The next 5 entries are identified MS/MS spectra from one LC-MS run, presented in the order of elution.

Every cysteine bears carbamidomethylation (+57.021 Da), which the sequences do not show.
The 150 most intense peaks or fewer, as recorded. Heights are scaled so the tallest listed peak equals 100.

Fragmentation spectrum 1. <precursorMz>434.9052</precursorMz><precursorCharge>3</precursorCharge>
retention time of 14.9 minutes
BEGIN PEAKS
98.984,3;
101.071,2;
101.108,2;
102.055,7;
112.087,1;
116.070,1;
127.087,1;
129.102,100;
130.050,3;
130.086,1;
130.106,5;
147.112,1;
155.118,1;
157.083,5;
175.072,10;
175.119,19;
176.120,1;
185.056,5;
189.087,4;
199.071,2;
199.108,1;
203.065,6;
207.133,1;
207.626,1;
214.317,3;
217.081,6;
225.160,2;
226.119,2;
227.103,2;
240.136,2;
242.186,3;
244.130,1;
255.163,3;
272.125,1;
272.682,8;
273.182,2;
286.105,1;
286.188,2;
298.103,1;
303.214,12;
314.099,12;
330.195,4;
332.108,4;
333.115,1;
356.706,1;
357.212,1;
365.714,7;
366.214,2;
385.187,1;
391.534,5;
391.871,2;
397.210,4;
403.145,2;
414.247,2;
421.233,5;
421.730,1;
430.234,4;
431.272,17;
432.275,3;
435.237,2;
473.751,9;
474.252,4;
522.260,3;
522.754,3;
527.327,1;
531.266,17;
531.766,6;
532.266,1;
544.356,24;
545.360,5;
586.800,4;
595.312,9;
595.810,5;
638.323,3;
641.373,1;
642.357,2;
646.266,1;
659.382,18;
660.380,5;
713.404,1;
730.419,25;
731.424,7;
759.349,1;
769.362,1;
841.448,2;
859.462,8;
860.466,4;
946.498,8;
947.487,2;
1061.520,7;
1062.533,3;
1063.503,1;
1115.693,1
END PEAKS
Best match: LKDSEADLQKR - firm, 99%
Mass error: -0.1 ppm | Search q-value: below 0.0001 | Precursor neutral mass: 1301.694 Da
Annotated peaks:
101.071  Imm-Q
101.108  Imm-K
102.055  Imm-E
112.087  Imm-R-NH3
175.072  internal DS-CO
175.119  y1
176.120  y1 isotope
185.056  internal DS-H2O
189.087  internal SE-CO
199.071  internal SE-H2O
203.065  internal DS
207.626  y3-NH3++
217.081  internal SE
225.160  b2-NH3
242.186  b2
244.130  internal KD
272.682  y4++
273.182  y4++ isotope
286.188  y2-NH3
303.214  y2
314.099  internal DSE-H2O
330.195  y5++
332.108  internal DSE
333.115  internal DSE isotope
356.706  y6-H2O++
357.212  b3
365.714  y6++
366.214  y6++ isotope
397.210  y10+++
403.145  internal DSEA
414.247  y3-NH3
421.233  y7-H2O++
421.730  y7-H2O++ isotope
430.234  y7++
431.272  y3
432.275  y3 isotope
473.751  y8++
474.252  y8++ isotope
522.260  y9-H2O++
522.754  y9-NH3++
527.327  y4-NH3
531.266  y9++
531.766  y9++ isotope
532.266  y9++ 2nd isotope
544.356  y4
545.360  y4 isotope
586.800  y10-NH3++
595.312  y10++
595.810  y10++ isotope
641.373  y5-H2O
642.357  y5-NH3
659.382  y5
660.380  y5 isotope
730.419  y6
731.424  y6 isotope
759.349  b7
841.448  y7-H2O
859.462  y7
860.466  y7 isotope
946.498  y8
1061.520  y9

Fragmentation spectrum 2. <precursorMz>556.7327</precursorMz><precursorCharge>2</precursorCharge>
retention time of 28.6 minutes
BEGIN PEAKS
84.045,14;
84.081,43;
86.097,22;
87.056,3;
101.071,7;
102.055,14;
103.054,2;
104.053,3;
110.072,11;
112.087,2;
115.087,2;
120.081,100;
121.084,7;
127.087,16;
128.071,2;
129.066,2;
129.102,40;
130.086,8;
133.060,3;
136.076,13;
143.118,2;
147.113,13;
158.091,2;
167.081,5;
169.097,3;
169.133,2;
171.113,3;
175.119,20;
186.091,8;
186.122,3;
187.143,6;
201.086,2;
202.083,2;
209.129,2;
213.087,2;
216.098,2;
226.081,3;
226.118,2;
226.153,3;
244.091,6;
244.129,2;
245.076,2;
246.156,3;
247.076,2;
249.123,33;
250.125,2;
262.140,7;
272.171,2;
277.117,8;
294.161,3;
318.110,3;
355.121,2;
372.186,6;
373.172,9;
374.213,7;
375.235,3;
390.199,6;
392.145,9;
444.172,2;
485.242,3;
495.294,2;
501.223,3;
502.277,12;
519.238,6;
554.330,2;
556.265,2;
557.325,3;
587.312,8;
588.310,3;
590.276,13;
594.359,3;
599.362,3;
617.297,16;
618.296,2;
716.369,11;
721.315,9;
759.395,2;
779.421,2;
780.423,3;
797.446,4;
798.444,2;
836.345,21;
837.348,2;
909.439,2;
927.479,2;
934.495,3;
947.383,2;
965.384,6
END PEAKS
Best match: FEDMAEQDK - firm, 99%
Mass error: +1.5 ppm | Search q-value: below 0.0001 | Precursor neutral mass: 1111.451 Da
Annotated peaks:
84.045  Imm-E-H2O
84.081  Imm-K-NH3
101.071  Imm-Q
102.055  Imm-E
104.053  Imm-M
120.081  Imm-F
121.084  Imm-F isotope
129.102  y1-H2O
130.086  y1-NH3
147.113  y1
201.086  internal AE
216.098  internal QD-CO
244.091  internal QD
244.129  y2-H2O
245.076  internal ED
247.076  internal DM
249.123  a2
250.125  a2 isotope
262.140  y2
277.117  b2
318.110  internal DMA
372.186  y3-H2O
373.172  y3-NH3
390.199  y3
392.145  b3
444.172  internal AEQD
501.223  y4-H2O
519.238  y4
590.276  y5
721.315  y6
836.345  y7
837.348  y7 isotope
947.383  y8-H2O
965.384  y8

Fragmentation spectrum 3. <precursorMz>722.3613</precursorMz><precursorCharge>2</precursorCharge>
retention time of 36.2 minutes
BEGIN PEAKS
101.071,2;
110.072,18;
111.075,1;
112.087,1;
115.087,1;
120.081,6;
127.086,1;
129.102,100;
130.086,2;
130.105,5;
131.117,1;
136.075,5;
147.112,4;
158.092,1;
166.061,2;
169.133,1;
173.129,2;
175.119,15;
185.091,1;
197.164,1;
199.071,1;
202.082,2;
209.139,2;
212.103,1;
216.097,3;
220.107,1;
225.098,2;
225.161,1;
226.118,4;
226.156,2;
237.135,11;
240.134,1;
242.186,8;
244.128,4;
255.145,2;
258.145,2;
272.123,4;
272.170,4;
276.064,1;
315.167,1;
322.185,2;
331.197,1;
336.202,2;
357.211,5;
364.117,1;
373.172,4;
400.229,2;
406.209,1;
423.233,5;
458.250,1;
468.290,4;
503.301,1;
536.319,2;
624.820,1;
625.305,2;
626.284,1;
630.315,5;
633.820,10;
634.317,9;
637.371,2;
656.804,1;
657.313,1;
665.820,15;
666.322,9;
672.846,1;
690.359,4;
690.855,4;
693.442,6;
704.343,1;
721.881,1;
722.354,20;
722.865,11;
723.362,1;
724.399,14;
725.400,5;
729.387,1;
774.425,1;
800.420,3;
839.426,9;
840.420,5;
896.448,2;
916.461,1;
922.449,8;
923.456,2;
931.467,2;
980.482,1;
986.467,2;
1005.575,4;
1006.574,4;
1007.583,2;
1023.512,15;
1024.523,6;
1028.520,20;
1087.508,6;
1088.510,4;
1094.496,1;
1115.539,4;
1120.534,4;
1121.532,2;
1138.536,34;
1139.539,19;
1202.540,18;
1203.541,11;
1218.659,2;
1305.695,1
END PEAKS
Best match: IKDTM(+15.99)DSTLTFR - firm, 99%
Mass error: +0.4 ppm | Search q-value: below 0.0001 | Precursor neutral mass: 1442.708 Da
Annotated peaks:
112.087  Imm-R-NH3
120.081  Imm-F
158.092  y1-NH3
175.119  y1
225.161  b2-NH3
242.186  b2
322.185  y2
357.211  b3
364.117  internal DTM(+15.99)
406.209  y3-NH3
423.233  y3
536.319  y4
633.820  y11-CH4SO++
634.317  y11-CH4SO++ isotope
637.371  y5
656.804  y11-H2O++
665.820  y11++
666.322  y11++ isotope
690.359  precursor-CH4SO++
690.855  precursor-CH4SO++ isotope
724.399  y6
725.400  y6 isotope
839.426  y7
986.467  y8
1023.512  y9-CH4SO
1024.523  y9-CH4SO isotope
1087.508  y9
1088.510  y9 isotope
1138.536  y10-CH4SO
1139.539  y10-CH4SO isotope
1202.540  y10
1203.541  y10 isotope

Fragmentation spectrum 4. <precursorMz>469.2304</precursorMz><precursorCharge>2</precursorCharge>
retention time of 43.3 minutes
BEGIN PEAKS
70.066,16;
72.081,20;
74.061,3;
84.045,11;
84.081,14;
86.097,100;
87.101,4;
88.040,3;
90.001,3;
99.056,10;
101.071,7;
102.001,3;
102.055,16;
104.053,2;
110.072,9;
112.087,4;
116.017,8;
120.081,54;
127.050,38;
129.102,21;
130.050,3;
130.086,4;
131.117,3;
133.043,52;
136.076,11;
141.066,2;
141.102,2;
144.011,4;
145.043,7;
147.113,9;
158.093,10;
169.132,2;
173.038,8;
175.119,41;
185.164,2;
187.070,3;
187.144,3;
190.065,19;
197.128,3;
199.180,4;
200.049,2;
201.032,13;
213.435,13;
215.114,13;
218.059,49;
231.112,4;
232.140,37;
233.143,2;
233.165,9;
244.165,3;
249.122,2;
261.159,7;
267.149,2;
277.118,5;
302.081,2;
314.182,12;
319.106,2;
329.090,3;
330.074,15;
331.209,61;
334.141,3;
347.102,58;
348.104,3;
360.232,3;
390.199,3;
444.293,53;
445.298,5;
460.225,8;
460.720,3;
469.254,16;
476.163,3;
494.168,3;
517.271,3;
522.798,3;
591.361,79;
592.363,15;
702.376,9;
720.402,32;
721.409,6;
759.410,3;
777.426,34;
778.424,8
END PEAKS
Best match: CGEFIVGR - firm, 99%
Mass error: -2.7 ppm | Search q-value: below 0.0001 | Precursor neutral mass: 936.446 Da
Annotated peaks:
72.081  Imm-V
84.045  Imm-E-H2O
86.097  Imm-L/I
87.101  Imm-L/I isotope
102.055  Imm-E
112.087  Imm-R-NH3
120.081  Imm-F
133.043  a1
158.093  y1-NH3
175.119  y1
187.070  internal GE
190.065  a2
200.049  b2-H2O
215.114  y2-NH3
218.059  b2
232.140  y2
233.143  y2 isotope
233.165  internal FI-CO
249.122  internal EF-CO
261.159  internal FI
277.118  internal EF
314.182  y3-NH3
319.106  a3
329.090  b3-H2O
331.209  y3
334.141  internal GEF
347.102  b3
348.104  b3 isotope
390.199  internal EFI
444.293  y4
445.298  y4 isotope
460.225  precursor-H2O++
460.720  precursor-NH3++
476.163  b4-H2O
494.168  b4
591.361  y5
592.363  y5 isotope
720.402  y6
721.409  y6 isotope
759.410  y7-H2O
777.426  y7
778.424  y7 isotope

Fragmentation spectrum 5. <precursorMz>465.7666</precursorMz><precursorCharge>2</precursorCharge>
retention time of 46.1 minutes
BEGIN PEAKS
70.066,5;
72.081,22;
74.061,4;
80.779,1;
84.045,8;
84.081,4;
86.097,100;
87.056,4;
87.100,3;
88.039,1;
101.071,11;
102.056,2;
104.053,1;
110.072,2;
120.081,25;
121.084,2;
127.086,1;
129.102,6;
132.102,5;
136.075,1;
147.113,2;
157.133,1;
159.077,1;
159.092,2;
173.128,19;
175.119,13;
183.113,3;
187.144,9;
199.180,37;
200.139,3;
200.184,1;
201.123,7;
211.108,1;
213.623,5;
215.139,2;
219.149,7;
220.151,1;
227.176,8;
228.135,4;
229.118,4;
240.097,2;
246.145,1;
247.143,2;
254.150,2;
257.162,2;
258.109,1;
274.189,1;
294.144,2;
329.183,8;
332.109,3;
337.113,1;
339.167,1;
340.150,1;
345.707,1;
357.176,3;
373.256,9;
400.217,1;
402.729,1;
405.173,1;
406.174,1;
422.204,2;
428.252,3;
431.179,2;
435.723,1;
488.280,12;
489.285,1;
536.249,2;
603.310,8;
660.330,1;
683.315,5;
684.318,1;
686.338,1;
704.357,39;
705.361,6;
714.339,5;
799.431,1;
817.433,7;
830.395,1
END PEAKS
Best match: LLTDDVVR - firm, 99%
Mass error: +0.5 ppm | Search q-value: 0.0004 | Precursor neutral mass: 929.519 Da
Annotated peaks:
72.081  Imm-V
74.061  Imm-T
86.097  Imm-L/I
87.100  Imm-L/I isotope
88.039  Imm-D
175.119  y1
187.144  internal LT-CO
199.180  a2
200.184  a2 isotope
215.139  internal LT
227.176  b2
257.162  y2-NH3
274.189  y2
332.109  internal TDD
373.256  y3
400.217  y7-H2O++
431.179  internal TDDV
488.280  y4
489.285  y4 isotope
603.310  y5
704.357  y6
705.361  y6 isotope
799.431  y7-H2O
817.433  y7

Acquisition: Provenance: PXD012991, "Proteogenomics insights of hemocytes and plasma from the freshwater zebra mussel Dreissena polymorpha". Sample organism: Dreissena polymorpha. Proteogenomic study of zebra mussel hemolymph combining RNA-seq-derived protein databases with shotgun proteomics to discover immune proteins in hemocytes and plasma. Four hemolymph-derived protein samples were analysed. For digestion, trypsin was used. MS instrument: Q Exactive.